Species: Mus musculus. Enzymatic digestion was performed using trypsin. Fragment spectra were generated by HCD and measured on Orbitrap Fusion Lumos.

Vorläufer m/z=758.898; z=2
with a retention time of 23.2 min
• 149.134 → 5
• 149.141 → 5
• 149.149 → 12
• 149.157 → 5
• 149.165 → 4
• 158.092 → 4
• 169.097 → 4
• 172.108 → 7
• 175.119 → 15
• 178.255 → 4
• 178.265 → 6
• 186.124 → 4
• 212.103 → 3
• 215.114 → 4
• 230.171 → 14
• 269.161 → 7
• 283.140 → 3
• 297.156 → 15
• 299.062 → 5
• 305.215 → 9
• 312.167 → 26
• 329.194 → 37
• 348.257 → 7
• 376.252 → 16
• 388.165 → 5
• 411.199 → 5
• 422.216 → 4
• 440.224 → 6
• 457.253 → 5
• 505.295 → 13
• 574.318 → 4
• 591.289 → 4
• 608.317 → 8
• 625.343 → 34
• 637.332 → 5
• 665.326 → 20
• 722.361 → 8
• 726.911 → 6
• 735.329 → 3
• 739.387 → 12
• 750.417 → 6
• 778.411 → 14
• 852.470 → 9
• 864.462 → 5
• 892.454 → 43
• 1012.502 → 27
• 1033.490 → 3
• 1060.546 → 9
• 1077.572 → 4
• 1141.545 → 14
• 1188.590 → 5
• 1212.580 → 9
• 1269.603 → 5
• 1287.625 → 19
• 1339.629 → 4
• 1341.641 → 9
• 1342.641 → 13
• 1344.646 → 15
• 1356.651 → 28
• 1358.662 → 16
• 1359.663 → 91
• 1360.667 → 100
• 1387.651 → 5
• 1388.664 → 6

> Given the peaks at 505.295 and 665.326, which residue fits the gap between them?
Delta = 160.031; match: cysteine (C) with carbamidomethylation (residue mass 160.031).

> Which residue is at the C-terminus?
Arginine [R].

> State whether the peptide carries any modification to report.
Yes, report a TMTpro tag on the N-terminus and carbamidomethylation on C3.

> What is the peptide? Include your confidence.
1. [TMTpro]-AEC[Carbamidomethyl]LNPAQPGR: 99%

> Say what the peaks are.
158.092 = y1-NH3, 169.097 = internal PA, 175.119 = y1, 212.103 = internal NP, 215.114 = y2-NH3, 283.140 = internal NPA, 297.156 = internal PAQ, 305.215 = whole tag, 312.167 = y3-NH3, 329.194 = y3, 348.257 = a1, 376.252 = b1, 388.165 = internal C[Carbamidomethyl]LN, 411.199 = internal NPAQ, 440.224 = y4-NH3, 457.253 = y4, 505.295 = b2, 608.317 = y6-NH3, 625.343 = y6, 637.332 = a3, 665.326 = b3, 722.361 = y7-NH3, 739.387 = y7, 750.417 = a4, 778.411 = b4, 852.470 = y8, 864.462 = a5, 892.454 = b5, 1012.502 = y9, 1060.546 = b7, 1141.545 = y10